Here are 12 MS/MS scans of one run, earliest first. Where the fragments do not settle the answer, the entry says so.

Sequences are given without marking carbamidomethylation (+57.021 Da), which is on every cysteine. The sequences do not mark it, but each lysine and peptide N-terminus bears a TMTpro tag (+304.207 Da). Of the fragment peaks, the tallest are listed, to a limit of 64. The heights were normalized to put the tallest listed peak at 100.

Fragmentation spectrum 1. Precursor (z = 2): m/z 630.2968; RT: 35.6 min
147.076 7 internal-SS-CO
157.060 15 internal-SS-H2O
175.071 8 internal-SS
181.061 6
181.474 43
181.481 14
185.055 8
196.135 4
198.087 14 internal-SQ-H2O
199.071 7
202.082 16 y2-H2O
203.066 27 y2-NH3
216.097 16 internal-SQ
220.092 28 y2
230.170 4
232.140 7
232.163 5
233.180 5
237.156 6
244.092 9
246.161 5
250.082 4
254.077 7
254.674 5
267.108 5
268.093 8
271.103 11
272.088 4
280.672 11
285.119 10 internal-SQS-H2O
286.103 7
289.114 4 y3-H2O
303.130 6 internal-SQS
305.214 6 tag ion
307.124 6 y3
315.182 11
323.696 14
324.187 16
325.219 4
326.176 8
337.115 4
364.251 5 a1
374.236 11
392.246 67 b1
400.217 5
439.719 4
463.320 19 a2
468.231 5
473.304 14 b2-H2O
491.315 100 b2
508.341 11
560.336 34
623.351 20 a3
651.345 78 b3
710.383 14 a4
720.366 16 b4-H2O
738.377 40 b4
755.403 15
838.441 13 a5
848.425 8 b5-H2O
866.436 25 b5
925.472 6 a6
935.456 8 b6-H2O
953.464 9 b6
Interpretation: SVCSQSSSN
ID confidence: 0.99

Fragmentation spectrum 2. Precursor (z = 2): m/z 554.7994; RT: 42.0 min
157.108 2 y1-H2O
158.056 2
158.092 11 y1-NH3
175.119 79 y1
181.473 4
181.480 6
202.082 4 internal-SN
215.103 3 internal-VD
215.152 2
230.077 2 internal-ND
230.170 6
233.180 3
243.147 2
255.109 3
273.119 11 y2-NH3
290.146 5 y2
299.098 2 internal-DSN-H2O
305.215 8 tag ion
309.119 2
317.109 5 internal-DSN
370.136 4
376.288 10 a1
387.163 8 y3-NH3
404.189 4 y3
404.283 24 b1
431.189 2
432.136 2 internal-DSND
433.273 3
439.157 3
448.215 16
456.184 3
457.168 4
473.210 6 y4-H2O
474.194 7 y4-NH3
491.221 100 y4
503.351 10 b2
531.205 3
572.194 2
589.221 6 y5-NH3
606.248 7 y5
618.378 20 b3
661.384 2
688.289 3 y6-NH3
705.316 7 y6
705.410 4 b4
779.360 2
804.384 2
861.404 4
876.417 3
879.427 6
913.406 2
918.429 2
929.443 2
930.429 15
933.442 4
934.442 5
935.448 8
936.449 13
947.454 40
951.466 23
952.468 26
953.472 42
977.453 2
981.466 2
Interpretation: VVDSNDR
ID confidence: 0.99

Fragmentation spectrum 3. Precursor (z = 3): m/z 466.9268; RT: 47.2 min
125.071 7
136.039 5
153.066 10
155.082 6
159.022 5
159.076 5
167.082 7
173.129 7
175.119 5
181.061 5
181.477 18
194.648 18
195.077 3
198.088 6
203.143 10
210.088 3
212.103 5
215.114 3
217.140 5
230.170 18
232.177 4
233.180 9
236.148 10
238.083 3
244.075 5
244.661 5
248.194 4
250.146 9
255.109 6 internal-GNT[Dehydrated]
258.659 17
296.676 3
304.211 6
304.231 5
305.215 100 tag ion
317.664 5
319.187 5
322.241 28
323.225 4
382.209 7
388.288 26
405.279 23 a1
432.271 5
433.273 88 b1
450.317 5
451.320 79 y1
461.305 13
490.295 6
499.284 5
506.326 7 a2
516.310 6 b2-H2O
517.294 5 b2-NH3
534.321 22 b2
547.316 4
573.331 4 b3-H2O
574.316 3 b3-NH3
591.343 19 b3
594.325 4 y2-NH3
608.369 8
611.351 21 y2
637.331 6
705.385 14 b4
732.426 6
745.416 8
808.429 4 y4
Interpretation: QTGNT[Dehydrated]CK
ID confidence: 0.90

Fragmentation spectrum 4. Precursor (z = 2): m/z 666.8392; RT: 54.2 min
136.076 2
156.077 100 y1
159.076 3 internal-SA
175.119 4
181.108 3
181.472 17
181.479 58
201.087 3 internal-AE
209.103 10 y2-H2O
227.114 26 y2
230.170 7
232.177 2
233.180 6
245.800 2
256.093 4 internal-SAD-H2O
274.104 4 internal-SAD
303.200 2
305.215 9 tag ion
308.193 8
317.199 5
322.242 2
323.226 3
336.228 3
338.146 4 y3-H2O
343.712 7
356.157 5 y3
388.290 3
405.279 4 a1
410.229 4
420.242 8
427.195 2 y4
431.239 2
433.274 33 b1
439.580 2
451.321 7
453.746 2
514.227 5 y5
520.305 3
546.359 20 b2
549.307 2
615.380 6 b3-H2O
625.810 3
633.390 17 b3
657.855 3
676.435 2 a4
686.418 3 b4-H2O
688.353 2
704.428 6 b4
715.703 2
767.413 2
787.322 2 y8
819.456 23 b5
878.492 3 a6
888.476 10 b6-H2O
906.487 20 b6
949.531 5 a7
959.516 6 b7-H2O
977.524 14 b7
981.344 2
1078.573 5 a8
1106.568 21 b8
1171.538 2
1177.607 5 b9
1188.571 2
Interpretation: QLSADSAEAH
ID confidence: 0.99

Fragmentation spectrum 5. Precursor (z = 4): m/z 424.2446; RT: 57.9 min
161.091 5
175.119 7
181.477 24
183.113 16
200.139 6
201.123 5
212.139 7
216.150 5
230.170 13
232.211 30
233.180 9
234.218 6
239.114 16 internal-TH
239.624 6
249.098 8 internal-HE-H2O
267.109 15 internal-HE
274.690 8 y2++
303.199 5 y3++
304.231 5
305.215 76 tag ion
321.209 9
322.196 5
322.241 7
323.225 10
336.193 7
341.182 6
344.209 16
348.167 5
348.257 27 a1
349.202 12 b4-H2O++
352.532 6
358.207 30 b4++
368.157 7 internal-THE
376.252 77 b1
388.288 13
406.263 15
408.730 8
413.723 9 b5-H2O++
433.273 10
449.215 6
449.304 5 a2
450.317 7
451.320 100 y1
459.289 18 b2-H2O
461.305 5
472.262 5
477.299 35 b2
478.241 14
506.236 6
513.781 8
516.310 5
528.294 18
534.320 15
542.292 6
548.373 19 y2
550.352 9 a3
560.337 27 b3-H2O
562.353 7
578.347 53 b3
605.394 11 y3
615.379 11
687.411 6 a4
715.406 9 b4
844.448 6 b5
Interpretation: ATTHEIMGPK picked at isotope +1
ID confidence: 0.99

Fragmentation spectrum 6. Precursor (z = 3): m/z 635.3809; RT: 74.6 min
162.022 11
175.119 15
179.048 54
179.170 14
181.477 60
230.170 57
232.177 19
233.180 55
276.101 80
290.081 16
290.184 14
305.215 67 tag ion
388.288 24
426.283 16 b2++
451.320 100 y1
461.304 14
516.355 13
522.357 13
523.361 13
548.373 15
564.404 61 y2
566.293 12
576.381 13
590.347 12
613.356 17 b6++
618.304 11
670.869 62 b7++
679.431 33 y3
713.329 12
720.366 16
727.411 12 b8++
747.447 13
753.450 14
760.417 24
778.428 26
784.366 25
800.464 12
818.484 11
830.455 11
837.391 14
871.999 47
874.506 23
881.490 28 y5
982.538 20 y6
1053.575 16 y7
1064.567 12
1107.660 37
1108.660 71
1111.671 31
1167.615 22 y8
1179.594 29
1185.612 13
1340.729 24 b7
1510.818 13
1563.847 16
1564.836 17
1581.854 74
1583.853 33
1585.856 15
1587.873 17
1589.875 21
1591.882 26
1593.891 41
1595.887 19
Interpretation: KNATSDDIK
ID confidence: 0.99

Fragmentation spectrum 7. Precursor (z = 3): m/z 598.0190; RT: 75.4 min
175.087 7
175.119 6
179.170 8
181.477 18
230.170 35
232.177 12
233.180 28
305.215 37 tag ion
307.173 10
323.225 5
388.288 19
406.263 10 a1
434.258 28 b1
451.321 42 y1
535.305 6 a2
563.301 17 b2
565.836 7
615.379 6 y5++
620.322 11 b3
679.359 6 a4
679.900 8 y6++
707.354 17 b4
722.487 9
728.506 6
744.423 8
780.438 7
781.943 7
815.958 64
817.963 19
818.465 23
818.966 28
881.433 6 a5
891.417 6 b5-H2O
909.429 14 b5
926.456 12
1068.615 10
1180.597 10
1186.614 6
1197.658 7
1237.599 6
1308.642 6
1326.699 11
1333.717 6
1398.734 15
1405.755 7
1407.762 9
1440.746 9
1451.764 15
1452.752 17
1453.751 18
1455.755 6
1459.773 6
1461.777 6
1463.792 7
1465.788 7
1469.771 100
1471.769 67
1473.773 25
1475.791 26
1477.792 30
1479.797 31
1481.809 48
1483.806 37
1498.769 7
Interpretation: EEGSW[Oxidation]KK
ID confidence: 0.40

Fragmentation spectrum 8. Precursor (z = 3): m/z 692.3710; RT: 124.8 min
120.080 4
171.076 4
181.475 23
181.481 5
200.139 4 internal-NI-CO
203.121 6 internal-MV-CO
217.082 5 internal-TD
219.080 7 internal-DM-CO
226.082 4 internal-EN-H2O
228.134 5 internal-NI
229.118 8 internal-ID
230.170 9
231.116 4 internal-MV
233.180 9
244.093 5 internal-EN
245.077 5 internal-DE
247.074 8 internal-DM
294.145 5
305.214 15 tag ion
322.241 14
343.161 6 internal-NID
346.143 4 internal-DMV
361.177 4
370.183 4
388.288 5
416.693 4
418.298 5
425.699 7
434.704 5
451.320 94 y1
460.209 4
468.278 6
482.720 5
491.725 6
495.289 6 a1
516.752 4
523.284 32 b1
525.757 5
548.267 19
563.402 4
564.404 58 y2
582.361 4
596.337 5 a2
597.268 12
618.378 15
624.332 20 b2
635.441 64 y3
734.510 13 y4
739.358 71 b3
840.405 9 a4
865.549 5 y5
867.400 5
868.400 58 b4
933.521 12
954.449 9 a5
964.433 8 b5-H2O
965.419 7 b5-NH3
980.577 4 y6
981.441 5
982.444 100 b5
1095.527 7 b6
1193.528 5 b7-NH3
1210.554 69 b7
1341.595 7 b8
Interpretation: W[Dioxidation]TDENIDMVALK
ID confidence: 0.90

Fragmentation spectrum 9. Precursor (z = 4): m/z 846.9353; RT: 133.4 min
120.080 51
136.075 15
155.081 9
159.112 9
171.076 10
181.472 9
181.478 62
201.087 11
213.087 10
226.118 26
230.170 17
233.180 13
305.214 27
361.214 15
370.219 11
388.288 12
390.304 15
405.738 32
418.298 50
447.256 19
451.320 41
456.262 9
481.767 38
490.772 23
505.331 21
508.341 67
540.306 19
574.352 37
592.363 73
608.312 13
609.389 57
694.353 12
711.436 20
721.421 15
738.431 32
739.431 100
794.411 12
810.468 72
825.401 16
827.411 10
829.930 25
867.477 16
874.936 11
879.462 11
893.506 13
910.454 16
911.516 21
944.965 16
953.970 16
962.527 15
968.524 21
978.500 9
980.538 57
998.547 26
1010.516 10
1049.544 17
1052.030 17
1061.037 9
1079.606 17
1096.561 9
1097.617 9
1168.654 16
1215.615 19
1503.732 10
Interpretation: unknown

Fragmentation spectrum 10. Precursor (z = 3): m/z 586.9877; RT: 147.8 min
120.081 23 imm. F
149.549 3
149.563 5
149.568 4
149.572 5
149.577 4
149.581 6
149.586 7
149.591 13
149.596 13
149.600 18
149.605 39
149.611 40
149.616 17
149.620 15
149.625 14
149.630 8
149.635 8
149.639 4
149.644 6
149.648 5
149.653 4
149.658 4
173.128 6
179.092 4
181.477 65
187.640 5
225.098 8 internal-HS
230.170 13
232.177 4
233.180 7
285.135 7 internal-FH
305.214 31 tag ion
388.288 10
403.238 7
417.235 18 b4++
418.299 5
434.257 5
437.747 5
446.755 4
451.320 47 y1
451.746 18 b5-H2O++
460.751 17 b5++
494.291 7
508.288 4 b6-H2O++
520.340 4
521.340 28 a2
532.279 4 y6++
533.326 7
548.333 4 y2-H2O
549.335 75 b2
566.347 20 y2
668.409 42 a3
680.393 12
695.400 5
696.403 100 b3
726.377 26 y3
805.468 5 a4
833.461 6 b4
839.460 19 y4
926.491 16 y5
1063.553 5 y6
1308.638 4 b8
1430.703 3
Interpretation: PFFHSLCDK
ID confidence: 0.99

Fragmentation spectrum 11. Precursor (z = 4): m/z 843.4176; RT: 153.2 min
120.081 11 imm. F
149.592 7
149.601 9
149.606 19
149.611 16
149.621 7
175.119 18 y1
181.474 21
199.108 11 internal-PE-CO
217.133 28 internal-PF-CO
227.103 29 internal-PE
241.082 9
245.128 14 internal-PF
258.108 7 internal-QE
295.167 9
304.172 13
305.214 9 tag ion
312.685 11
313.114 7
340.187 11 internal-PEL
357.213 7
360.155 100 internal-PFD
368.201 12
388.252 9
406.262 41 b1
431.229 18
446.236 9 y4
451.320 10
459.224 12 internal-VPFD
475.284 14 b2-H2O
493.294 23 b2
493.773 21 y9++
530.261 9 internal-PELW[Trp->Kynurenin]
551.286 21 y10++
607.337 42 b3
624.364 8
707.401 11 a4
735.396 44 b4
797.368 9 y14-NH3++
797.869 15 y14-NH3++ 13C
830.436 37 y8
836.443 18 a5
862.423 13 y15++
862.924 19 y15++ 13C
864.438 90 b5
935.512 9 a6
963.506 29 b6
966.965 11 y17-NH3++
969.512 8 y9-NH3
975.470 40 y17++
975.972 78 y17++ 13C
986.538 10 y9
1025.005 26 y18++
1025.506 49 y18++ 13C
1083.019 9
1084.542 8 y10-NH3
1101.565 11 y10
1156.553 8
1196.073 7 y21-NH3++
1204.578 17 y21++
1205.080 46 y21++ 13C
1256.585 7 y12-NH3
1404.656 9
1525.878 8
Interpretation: TSNQEVPFDVPELW[Trp->Kynurenin]FGDDRPSLSPSSR
ID confidence: 0.85

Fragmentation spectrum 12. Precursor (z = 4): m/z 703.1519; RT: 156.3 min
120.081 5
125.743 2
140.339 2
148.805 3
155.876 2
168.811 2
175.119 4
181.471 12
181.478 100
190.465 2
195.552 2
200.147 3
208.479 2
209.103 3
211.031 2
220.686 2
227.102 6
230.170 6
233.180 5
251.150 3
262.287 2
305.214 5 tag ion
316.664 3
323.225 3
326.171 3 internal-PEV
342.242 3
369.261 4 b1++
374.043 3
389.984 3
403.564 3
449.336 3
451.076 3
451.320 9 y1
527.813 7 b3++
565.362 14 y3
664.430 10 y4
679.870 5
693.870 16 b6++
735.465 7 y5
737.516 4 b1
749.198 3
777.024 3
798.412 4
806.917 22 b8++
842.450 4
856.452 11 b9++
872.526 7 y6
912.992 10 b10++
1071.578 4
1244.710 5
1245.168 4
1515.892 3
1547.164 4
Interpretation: KW[Oxidation]DTCAPEVILHAVGGK
ID confidence: 0.75

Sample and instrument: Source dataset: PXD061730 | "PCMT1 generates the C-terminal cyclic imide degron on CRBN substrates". Species in the dataset: Homo sapiens and Mus musculus. The sample: run type: fraction series; material: hippocampus; tmt channels: wild type and Crbn knockout mice (4 each); fraction: 7. Peptides were produced with trypsin as the protease. Instrument: Orbitrap Eclipse (fragmentation by HCD).